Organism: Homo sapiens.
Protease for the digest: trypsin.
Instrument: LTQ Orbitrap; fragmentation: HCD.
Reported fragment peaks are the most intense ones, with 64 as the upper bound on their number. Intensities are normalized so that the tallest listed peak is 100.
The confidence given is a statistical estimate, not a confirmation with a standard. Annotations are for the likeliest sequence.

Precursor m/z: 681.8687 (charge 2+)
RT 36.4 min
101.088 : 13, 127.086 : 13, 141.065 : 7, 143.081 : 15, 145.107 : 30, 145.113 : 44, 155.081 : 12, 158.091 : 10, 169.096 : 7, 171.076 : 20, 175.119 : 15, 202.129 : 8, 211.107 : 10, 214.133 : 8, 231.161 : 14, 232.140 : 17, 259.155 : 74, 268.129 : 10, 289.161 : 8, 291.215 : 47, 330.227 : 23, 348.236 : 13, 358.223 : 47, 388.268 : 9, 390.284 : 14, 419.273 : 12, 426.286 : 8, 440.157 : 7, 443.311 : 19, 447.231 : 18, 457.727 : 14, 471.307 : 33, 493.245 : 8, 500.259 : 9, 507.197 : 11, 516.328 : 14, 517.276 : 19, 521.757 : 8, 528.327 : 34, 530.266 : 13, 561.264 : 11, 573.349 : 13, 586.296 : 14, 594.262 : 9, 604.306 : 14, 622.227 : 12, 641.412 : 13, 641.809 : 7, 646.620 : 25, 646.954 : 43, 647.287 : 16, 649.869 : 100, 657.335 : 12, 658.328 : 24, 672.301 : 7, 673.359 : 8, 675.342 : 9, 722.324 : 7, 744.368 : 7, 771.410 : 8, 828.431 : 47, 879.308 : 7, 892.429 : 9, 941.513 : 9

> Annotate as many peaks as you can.
649.869 -> p-CH4SO++; 259.155 -> b1+; 358.223 -> b2+; 828.431 -> y8-CH4SO+; 528.327 -> b4+; 471.307 -> b3+; 658.328 -> y6-CH4SO+; 330.227 -> a2+; 443.311 -> a3+; 447.231 -> y4+; 175.119 -> y1+; 231.161 -> a1+; 530.266 -> y5-CH4SO+; 641.412 -> b5+; 158.091 -> y1-NH3+; 941.513 -> y9-CH4SO+; 892.429 -> y8+; 594.262 -> y5+; 771.410 -> y7-CH4SO+; 289.161 -> y2+; 673.359 -> p-NH3++; 722.324 -> y6+

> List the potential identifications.
[iTRAQ4plex]-NVIGLQM[Oxidation]GTNR - secure, 99%

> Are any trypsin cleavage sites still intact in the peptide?
Missed sites: 0.

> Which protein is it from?
Transgelin-2 (TAGLN2, P37802), residues 172 to 182.

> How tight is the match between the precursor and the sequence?
Theory gives m/z 681.8676; the error is then +1.6 ppm.